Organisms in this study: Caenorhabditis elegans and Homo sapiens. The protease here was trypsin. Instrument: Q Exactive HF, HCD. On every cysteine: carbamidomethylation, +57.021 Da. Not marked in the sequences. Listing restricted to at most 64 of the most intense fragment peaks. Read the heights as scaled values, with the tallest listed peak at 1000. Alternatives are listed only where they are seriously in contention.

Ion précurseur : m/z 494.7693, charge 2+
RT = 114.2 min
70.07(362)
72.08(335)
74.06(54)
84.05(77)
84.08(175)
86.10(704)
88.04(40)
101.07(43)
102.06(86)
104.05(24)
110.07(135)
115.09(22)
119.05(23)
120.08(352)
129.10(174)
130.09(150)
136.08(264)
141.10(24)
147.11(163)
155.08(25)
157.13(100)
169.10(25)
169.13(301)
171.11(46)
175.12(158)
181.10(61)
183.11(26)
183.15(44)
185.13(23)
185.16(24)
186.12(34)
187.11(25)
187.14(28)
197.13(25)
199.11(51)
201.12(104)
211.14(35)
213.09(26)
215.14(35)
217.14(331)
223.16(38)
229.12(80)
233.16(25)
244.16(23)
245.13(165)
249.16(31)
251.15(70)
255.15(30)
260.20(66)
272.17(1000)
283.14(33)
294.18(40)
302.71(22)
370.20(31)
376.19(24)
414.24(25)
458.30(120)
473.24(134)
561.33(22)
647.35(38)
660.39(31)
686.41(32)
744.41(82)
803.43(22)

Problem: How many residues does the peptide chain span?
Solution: 8 amino acid residues.

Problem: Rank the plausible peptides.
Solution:
- LMPFIDPR (good)

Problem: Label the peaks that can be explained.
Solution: imm(P) = 70.07 | imm(L/I) = 86.10 | imm(D) = 88.04 | imm(M) = 104.05 | imm(F) = 120.08 | y1+ = 175.12 | internal ID-CO = 201.12 | internal DP = 213.09 | a2+ = 217.14 | internal ID = 229.12 | b2+ = 245.13 | y2-NH3+ = 255.15 | y2+ = 272.17 | internal FID = 376.19 | internal PFID = 473.24 | y5+ = 647.35 | y6+ = 744.41

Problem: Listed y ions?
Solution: y1, y2, y5 and y6.

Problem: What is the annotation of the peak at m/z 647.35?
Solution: The peak at m/z 647.35 is assigned to y5+, which represents the last 5 residues (FIDPR), charge 1+.